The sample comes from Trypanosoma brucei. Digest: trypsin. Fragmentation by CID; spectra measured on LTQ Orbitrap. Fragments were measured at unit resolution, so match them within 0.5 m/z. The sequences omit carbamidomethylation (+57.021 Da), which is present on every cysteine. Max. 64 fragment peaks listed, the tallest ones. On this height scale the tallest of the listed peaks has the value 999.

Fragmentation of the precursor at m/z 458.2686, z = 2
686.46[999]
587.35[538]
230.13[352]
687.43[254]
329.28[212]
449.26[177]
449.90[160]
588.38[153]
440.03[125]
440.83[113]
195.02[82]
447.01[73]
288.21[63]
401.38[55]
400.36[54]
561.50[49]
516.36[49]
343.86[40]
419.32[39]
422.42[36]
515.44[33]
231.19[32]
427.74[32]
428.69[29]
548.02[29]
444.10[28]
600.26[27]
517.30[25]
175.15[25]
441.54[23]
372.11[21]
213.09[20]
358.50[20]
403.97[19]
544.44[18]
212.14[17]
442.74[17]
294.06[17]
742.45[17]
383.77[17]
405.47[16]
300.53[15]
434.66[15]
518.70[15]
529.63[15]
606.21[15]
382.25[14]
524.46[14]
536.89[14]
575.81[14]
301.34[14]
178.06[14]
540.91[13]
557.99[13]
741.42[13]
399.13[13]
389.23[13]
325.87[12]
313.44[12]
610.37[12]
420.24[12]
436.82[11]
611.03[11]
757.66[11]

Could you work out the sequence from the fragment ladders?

The precursor sits at m/z 458.2686 with charge 2+, so the neutral mass is 914.523 Da.

From a start of water plus a proton (19.018), the y ions read from the C-terminal end:
y1 175.15: +156.13 = R
y2 288.21: +113.06 = L/I
y3 401.38: +113.17 = L/I
y4 516.36: +114.98 = D
y5 587.35: +70.99 = A
y6 686.46: +99.11 = V
Subtract the last y ion from the whole peptide (MH+): 229.07 = a mass that would fit D + N, or K/Q + T

Reading from the N-terminal end, the b series starts at a proton (1.007):
b2 230.13: +229.12 = a mass that would fit D + N, or K/Q + T
b3 329.28: +99.15 = V
b4 400.36: +71.08 = A
b5 515.44: +115.08 = D
MH+ minus water minus the last b ion: 382.08 = an unassigned stretch

These singly charged ions give only part of the sequence: [229.12]VADLLR. L stands for leucine or isoleucine, which have the same mass.

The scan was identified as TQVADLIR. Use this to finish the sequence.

TQ accounts for the 229.12 gap (calc. 229.106).
Total: 914.519 Da calculated, 914.523 Da from the precursor.

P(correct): 99%
Ions assigned:
ion	m/z
y6	686.46
y5	587.35
b2	230.13
y6 iso1	687.43
b3	329.28
parent-H2O(2+)	449.26
y5 iso1	588.38
y2	288.21
y3	401.38
b4	400.36
y4	516.36
y6(2+)	343.86
b5	515.44
y1	175.15
b2-NH3	213.09